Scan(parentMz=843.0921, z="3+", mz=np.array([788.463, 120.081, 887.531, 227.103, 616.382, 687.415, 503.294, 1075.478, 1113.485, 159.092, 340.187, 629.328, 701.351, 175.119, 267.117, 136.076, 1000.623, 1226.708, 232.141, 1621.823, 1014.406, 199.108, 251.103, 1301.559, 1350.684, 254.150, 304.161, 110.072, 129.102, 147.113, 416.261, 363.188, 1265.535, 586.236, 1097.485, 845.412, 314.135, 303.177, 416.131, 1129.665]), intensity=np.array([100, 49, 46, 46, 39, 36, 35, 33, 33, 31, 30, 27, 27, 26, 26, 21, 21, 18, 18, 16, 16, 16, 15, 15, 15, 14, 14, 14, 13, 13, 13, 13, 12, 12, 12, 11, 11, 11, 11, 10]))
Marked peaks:
| m/z | ion |
|---|---|
| 175.119 | y1 +R |
| 232.141 | y2 +G |
| 303.177 | y3 +A |
| 416.261 | y4 +L |
| 503.294 | y5 +S |
| 616.382 | y6 +L |
| 687.415 | y7 +A |
| 788.463 | y8 +T |
| 887.531 | y9 +V |
| 1000.623 | y10 +L |
| 1129.665 | y11 +E |
| 1226.708 | y12 +P |
| 1014.406 | b9 |
| 1113.485 | b10 +V |
| 1301.559 | b12 +TS |
| 199.108 | internal PE-CO |
| 227.103 | internal PE |
| 314.135 | internal SPE |
| 340.187 | internal PEL |
| 110.072 | H immonium |
| 120.081 | F immonium |
Assignment: DANPATHC[+57.0215]FVTSPELVTALSLAGR
Confidence: confident
Calculated monoisotopic mass: 2526.2537 Da
Precursor mass error: +0.3 ppm
Backbone bonds with an ion: 14 of 23
Measured neutral mass: 2526.254 Da

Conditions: The study covers Spodoptera frugiperda and Trichoplusia ni. Conditions of this sample: strain: Sf21; material: cells; extract: tryptic peptides, high pH reversed-phase prefractionated; method: MaxQuant Andromeda peak list, HCD FTMS. The digesting enzyme was trypsin. Note that fragments of known charge are reported as if singly charged.